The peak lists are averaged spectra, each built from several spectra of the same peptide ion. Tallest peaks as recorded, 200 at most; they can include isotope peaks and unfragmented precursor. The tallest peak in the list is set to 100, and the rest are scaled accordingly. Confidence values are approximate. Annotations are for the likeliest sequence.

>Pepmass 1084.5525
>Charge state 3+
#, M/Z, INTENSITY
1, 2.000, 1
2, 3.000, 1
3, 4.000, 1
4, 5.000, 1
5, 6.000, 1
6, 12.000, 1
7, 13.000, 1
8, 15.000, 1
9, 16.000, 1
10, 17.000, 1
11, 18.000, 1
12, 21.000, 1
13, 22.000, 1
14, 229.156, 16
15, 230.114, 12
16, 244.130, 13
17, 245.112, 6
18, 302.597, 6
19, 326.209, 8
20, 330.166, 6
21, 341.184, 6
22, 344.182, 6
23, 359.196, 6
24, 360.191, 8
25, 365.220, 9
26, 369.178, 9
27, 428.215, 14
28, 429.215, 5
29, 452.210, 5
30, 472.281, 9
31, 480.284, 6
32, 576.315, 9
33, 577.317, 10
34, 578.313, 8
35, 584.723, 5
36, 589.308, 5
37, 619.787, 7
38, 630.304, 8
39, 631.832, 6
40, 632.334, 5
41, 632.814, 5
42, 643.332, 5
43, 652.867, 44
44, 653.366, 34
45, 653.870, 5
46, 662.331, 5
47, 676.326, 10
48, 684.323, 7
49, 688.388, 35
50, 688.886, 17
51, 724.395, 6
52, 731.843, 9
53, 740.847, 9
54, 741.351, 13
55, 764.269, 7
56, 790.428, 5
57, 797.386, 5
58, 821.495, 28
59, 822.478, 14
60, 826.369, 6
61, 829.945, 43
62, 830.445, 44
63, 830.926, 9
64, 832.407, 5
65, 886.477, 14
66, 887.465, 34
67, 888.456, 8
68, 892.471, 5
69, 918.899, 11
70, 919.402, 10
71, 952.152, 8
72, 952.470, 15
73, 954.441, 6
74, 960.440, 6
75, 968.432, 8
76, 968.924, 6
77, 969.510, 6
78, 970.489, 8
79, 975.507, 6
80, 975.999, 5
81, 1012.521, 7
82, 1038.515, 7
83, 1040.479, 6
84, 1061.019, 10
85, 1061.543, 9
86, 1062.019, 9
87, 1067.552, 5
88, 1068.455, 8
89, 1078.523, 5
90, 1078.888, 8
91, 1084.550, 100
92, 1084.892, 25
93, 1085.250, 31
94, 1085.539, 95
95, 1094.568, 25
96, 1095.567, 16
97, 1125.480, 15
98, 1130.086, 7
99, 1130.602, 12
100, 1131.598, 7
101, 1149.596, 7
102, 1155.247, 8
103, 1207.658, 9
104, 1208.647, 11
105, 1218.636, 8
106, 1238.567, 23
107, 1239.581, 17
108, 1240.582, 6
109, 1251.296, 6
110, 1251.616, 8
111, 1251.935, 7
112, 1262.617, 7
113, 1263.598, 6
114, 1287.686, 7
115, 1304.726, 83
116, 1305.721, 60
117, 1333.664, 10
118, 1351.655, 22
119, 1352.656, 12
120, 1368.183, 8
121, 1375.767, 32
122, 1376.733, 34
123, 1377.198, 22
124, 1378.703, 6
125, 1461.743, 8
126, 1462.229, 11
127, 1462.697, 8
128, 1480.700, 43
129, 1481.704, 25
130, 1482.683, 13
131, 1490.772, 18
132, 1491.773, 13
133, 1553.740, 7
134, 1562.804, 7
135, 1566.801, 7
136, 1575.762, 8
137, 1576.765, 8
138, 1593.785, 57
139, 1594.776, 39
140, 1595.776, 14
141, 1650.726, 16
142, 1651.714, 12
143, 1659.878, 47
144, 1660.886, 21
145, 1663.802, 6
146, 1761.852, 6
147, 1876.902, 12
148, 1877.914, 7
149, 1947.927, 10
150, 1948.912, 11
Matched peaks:
821.495 → y6+
1094.568 → y9+
1207.658 → y10+
1304.726 → y11+
652.867 → y11++
1375.767 → y12+
688.388 → y12++
1490.772 → y13+
829.945 → y15++
886.477 → y16++
1149.596 → y21++
1376.733 → y25++
1461.743 → y27++
1012.521 → y28+++
330.166 → b3+
954.441 → b9+
1068.455 → b10+
1125.480 → b11+
1238.567 → b12+
619.787 → b12++
1351.655 → b13+
676.326 → b13++
1480.700 → b14+
740.847 → b14++
1593.785 → b15+
797.386 → b15++
1761.852 → b17+
1876.902 → b18+
1947.927 → b19+
1287.686 → y11-NH3+
1368.183 → y25-NH3++
369.178 → b4-H2O+
684.323 → b7-H2O+
1333.664 → b13-H2O+
1462.697 → b14-H2O+
731.843 → b14-H2O++
1575.762 → b15-H2O+
1263.598 → b25-H2O++
1040.479 → a10+
1078.523 → parent-H2O+++
1078.888 → parent-NH3+++
1084.550 → parent+++
452.210 → int PADAP
653.366 → y11++ 13C
653.870 → y11++ 13C2
688.886 → y12++ 13C
741.351 → b14++ 13C
830.445 → y15++ 13C
1084.892 → parent+++ 13C
1095.567 → y9+ 13C
1208.647 → y10+ 13C
1239.581 → b12+ 13C
1240.582 → b12+ 13C2
1305.721 → y11+ 13C
1352.656 → b13+ 13C
1462.229 → y27++ 13C
1481.704 → b14+ 13C
1482.683 → b14+ 13C2
1491.773 → y13+ 13C
1576.765 → b15-H2O+ 13C
1594.776 → b15+ 13C
1595.776 → b15+ 13C2
1877.914 → b18+ 13C
1948.912 → b19+ 13C
Top candidate: SELGISDDHNGIIELPADAPIGTDIREYLK
Match confidence: 99%
Next best: -
Formula: C142H227N37O50
Calculated monoisotopic mass: 3250.6358 Da
Matched intensity: 61%
Bond coverage: 16 of 29
Order not shown by the fragments: S1-E2, G4-I5, S6-H9, P16-A17, G22-D24, I25-K30

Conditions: The sample derives from Escherichia coli. The fragments were produced by HCD.